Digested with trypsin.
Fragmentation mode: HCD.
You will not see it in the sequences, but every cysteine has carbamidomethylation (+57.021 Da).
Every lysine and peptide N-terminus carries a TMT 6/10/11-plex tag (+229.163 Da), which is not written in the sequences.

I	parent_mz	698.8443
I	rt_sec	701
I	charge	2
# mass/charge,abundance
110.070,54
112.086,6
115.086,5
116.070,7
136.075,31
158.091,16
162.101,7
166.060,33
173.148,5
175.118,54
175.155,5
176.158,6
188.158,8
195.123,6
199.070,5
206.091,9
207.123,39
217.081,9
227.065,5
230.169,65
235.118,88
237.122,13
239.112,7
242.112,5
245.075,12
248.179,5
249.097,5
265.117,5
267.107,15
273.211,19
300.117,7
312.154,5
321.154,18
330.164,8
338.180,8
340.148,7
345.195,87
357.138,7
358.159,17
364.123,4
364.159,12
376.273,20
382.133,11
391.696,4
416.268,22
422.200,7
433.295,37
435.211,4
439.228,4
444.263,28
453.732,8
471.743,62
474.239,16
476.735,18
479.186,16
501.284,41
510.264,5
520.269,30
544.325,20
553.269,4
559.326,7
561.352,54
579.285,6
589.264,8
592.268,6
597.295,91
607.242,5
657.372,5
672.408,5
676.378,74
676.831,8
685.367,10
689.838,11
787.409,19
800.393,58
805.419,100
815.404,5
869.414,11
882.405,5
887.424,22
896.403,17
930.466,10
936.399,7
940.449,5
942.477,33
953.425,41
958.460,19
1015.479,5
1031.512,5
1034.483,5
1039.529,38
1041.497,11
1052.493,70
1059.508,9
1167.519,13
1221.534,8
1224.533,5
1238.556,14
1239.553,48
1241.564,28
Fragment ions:
y1 +R: 175.118
y2 +Y: 338.180
y3 +T: 439.228
y4 +A: 510.264
y5 +S: 597.295
y8 +PSD: 896.403
y9 +G: 953.425
y10 +V: 1052.493
b1 +D: 345.195
b2 +V: 444.263
b3 +G: 501.284
b5 +PS: 685.367
b6 +D: 800.393
b7 +S: 887.424
b8 +A: 958.460
b9 +T: 1059.508
y1-NH3: 158.091
y2-NH3: 321.154
y3-NH3: 422.200
y5-H2O: 579.285
y9-NH3: 936.399
y10-H2O: 1034.483
b7-H2O: 869.414
b8-H2O: 940.449
b9-H2O: 1041.497
a2: 416.268
a5: 657.372
a8: 930.466
a9: 1031.512
precursor-H2O++: 689.838
int. GPS: 242.112
int. PSD: 300.117
int. GPSD: 357.138
Imm-R-NH3: 112.086
Imm-Y: 136.075
whole tag: 230.169
Top hit: DVGPSDSATYR
P(correct): 99%
Other candidates: none
Calculated mass: 1395.6833 Da
Precursor error: -6.6 ppm
Intensity explained: 41%
Precursor neutral mass: 1395.674 Da